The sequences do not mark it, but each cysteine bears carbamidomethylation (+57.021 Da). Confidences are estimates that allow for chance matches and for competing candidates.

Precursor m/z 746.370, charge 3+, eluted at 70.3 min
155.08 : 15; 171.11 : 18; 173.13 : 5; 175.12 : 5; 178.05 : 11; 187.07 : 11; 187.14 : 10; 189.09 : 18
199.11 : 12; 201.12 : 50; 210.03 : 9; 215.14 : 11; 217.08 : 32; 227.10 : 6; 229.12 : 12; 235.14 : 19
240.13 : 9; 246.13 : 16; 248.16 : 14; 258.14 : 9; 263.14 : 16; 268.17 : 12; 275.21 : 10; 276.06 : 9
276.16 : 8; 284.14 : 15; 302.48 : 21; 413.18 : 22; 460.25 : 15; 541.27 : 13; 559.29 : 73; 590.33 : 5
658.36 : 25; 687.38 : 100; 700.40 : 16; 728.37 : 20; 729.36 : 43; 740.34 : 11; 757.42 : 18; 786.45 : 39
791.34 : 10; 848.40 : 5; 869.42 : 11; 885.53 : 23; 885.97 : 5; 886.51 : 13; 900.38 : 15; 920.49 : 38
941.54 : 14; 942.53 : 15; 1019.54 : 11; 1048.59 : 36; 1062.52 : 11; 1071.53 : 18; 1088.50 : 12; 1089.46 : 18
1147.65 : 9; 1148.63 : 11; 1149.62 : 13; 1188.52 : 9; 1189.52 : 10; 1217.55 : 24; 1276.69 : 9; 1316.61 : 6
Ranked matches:
- LGQSLDCN(deam)AEVYVVPWEKK as its M+1 isotope (85%)
Elemental formula: C100H154N24O32S; Matched intensity: 28%; Backbone bonds with an ion: 10 of 18; Source protein: Kininogen-1 (KNG1, P01042); Order not shown by the fragments: L1-G2, Q3-L5, D6-A9, W16-E17
What each peak is:
- 171.11: b2
- 275.21: y2
- 413.18: int PWE
- 590.33: y4
- 687.38: y5
- 786.45: y6
- 869.42: y14 2+
- 885.53: y7
- 1048.59: y8
- 1089.46: b10
- 1147.65: y9
- 1188.52: b11
- 1189.52: b11 iso1
- 1276.69: y10

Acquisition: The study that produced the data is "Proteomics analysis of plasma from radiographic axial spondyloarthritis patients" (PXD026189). Sample species: Homo sapiens. Sample details: material: depleted plasma; time: baseline; treatment: none (pre-treatment); clinical group: axial spondyloarthritis, non-responder. The proteins were cleaved with trypsin. Run on Q Exactive HF.